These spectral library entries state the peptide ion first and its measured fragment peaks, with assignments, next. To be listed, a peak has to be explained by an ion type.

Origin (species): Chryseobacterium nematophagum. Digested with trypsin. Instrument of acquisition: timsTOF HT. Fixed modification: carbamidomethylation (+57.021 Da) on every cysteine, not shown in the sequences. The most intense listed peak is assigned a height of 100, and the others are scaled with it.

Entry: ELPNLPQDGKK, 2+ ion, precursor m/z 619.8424
1) '325.188','2' internal-LPN
2) '332.231','3' y3
3) '341.147','1' internal-PQD
4) '436.223','1' b4-H2O
5) '447.257','2' y4
6) '454.233','1' b4
7) '526.265','4' internal-PQDGK
8) '549.302','2' b5-H2O
9) '555.318','2' y10++
10) '654.352','2' y6-H2O
11) '665.327','4' internal-PNLPQD
12) '672.368','48' y6
13) '785.453','11' y7
14) '882.466','1' y8-NH3
15) '899.496','10' y8
16) '996.550','100' y9
ID confidence: 99%

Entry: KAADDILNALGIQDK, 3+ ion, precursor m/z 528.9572
1) '373.168','6' y3-NH3
2) '390.203','5' y3
3) '456.747','7' b9++
4) '483.216','4' b5-H2O
5) '501.224','11' b5
6) '560.306','100' y5
7) '586.317','5' a6
8) '614.318','63' b6
9) '673.391','28' y6
10) '699.409','4' a7
11) '727.400','41' b7
12) '744.424','24' y7
13) '841.440','22' b8
14) '858.467','34' y8
15) '912.488','8' b9
ID confidence: 99%

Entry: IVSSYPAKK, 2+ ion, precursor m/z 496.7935
1) '275.206','2' y2
2) '297.192','8' internal-PAK
3) '425.287','1' y4-H2O
4) '435.189','2' internal-SSYP
5) '443.298','29' y4
6) '460.256','2' internal-YPAK
7) '606.361','5' y5
8) '693.393','11' y6
9) '762.420','3' y7-H2O
10) '780.425','100' y7
11) '861.481','3' y8-H2O
12) '879.493','25' y8
13) '992.582','1' prec
ID confidence: 99%